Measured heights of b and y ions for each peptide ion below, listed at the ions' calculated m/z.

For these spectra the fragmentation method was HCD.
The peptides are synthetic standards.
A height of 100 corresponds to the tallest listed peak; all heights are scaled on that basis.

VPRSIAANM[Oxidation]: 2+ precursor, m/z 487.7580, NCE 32
166.053(100.0) y1 / 197.128(2.0) b2 / 280.096(38.2) y2
312.695(4.4) b6 2+ / 348.214(2.2) b7 2+ / 351.133(7.9) y3
353.230(8.0) b3 / 405.235(2.0) b8 2+ / 422.170(2.8) y4
440.262(8.4) b4 / 553.346(23.1) b5 / 624.383(68.7) b6
695.420(78.0) b7 / 778.388(4.3) y7 / 809.463(72.1) b8
875.440(11.9) y8

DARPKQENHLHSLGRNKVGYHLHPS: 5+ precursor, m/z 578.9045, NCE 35
106.050(19.8) y1 / 187.071(5.6) b2 / 203.103(100.0) y2
340.162(5.2) y3 / 343.172(9.2) b3 / 348.693(1.9) b6 2+
413.214(2.8) b7 2+ / 453.246(1.8) y4 / 455.233(1.2) y8 2+
470.236(3.7) b8 2+ / 471.904(1.4) b12 3+ / 522.283(5.0) y14 3+
538.765(12.4) b9 2+ / 567.969(6.2) y15 3+ / 568.320(10.2) b5
576.301(2.3) y10 2+ / 590.305(2.7) y5 / 595.307(14.6) b10 2+
605.664(2.5) y16 3+ / 618.654(2.0) b16 3+ / 651.350(4.4) y17 3+
661.352(4.7) b17 3+ / 682.863(5.5) y12 2+ / 707.353(4.5) b12 2+
732.379(2.8) y19 3+ / 739.405(4.4) y13 2+ / 782.921(8.7) y14 2+
813.423(9.6) b21 3+ / 825.421(3.4) b7 / 851.118(6.3) b22 3+
851.450(12.7) y15 2+

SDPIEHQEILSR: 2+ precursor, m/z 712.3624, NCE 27
175.119(1.3) y1 / 203.066(0.4) b2 / 262.151(1.8) y2
300.119(4.7) b3 / 375.235(2.5) y3 / 413.203(2.3) b4
441.743(3.5) y7 2+ / 488.319(2.1) y4 / 506.265(3.6) y8 2+
542.246(2.9) b5 / 562.807(1.8) y9 2+ / 611.333(100.0) y10 2+
617.362(2.9) y5 / 668.846(2.5) y11 2+ / 679.305(1.5) b6
745.420(6.5) y6 / 807.363(1.0) b7 / 882.479(12.7) y7
936.406(1.3) b8 / 1011.522(11.6) y8 / 1049.490(1.5) b9
1124.606(1.9) y9 / 1162.574(1.2) b10 / 1221.659(2.0) y10

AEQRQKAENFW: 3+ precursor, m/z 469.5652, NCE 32
201.087(47.0) b2 / 205.097(100.0) y1 / 329.146(2.1) b3
352.166(13.4) y2 / 371.204(9.6) b6 2+ / 406.722(18.8) b7 2+
461.725(4.9) y7 2+ / 471.244(29.5) b8 2+ / 485.247(32.8) b4
528.265(47.7) b9 2+ / 601.799(27.3) b10 2+ / 603.804(1.8) y9 2+
613.305(33.9) b5 / 741.400(29.2) b6 / 812.437(10.1) b7
941.480(13.4) b8 / 1055.523(5.2) b9

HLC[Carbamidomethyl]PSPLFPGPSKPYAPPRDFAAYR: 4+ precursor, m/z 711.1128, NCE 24
175.119(3.0) y1 / 251.150(27.7) b2 / 298.136(2.4) b5 2+
346.663(2.7) b6 2+ / 403.205(5.7) b7 2+ / 411.181(10.0) b3
476.739(4.3) b8 2+ / 579.302(7.5) y15 3+ / 595.266(4.9) b5
598.309(2.1) y16 3+ / 630.660(100.0) y17 3+ / 679.683(14.8) y18 3+
749.729(5.1) y20 3+ / 776.407(3.3) y13 2+ / 778.739(2.5) y21 3+
805.403(35.2) b7 / 811.090(19.0) y22 3+ / 811.744(19.7) b22 3+
819.923(1.4) y14 2+ / 864.434(35.2) y23 3+ / 868.449(12.1) y15 2+
875.443(1.1) b16 2+ / 896.960(13.0) y16 2+ / 898.453(1.1) y7
902.128(3.0) y24 3+ / 945.487(62.7) y17 2+ / 952.471(35.2) b8
1019.021(3.9) y18 2+ / 1106.545(2.2) b10

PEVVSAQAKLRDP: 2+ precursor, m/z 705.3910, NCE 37
116.071(3.8) y1 / 227.103(100.0) b2 / 326.171(68.2) b3
387.199(4.8) y3 / 425.239(6.4) b4 / 493.275(6.9) y9 2+
500.283(5.3) y4 / 542.809(3.1) y10 2+ / 592.343(2.2) y11 2+
628.378(5.0) y5 / 647.859(5.7) b12 2+ / 656.865(9.5) y12 2+
699.415(12.9) y6 / 827.473(11.7) y7 / 898.510(18.6) y8
985.543(55.7) y9 / 1084.611(37.5) y10 / 1183.679(17.1) y11
1312.722(13.8) y12

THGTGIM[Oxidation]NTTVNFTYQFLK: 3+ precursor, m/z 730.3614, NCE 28
147.113(13.3) y1 / 239.114(33.4) b2 / 260.197(11.9) y2
296.135(2.7) b3 / 357.666(11.6) b7 2+ / 397.183(3.4) b4
407.265(18.7) y3 / 414.687(9.1) b8 2+ / 454.204(2.6) b5
465.211(24.4) b9 2+ / 515.735(2.8) b10 2+ / 535.324(13.4) y4
565.269(2.4) b11 2+ / 567.289(33.3) b6 / 695.825(6.0) b13 2+
698.387(33.0) y5 / 714.324(27.2) b7 / 799.435(52.8) y6
828.367(16.4) b8 / 929.415(8.7) b9 / 946.503(49.0) y7
1030.462(14.3) b10 / 1044.515(7.0) y18 2+ / 1060.546(100.0) y8
1129.531(8.4) b11 / 1159.615(35.4) y9 / 1260.662(29.0) y10
1361.710(2.3) y11 / 1475.753(2.6) y12

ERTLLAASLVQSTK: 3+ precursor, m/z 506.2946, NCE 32
147.113(86.6) y1 / 307.187(9.9) b5 2+ / 335.193(31.6) y3
463.251(48.1) y4 / 500.283(47.0) b4 / 562.320(100.0) y5
613.367(57.5) b5 / 675.404(42.8) y6 / 684.404(63.9) b6
755.441(29.9) b7 / 762.436(72.6) y7 / 833.473(21.9) y8
842.473(16.6) b8

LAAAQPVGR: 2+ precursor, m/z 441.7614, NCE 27
175.119(2.4) y1 / 185.128(39.8) b2 / 214.634(0.9) y4 2+
232.140(4.6) y2 / 256.166(23.0) b3 / 278.664(1.8) y5 2+
314.182(2.9) y6 2+ / 327.203(8.7) b4 / 331.209(1.5) y3
349.701(4.4) y7 2+ / 385.219(3.1) y8 2+ / 428.262(100.0) y4
455.261(5.8) b5 / 556.320(23.7) y5 / 627.357(28.1) y6
651.382(0.4) b7 / 698.394(60.8) y7 / 769.432(19.1) y8